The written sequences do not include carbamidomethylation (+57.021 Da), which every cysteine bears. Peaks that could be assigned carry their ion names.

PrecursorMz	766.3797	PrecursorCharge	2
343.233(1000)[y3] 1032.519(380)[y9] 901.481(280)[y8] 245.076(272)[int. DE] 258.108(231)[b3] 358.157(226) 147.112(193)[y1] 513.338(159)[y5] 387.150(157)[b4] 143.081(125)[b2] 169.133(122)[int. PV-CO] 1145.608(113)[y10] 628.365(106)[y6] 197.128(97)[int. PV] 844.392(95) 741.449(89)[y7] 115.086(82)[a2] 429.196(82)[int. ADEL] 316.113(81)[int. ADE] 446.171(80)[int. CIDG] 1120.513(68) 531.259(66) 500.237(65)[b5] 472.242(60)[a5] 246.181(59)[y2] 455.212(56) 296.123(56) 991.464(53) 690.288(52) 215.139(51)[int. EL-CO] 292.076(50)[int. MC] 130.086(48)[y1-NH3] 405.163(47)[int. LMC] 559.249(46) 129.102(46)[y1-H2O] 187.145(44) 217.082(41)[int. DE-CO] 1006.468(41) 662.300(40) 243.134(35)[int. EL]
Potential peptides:
#1 AADELMCIDGIPVK (confident)
Elemental formula: C65H110N16O22S2 | Monoisotopic mass: 1530.7422 Da | Mass error: +1.7 ppm | Explained intensity: 83% | Bonds covered: 11 of 13 | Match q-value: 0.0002 | Stretches of unproven order: G10-I11

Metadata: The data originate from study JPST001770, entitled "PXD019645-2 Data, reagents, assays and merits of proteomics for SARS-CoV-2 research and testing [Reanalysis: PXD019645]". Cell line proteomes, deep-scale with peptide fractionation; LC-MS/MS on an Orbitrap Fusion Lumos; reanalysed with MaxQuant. Proteolysis: trypsin. Tandem mass spectra were obtained on Orbitrap Fusion Lumos.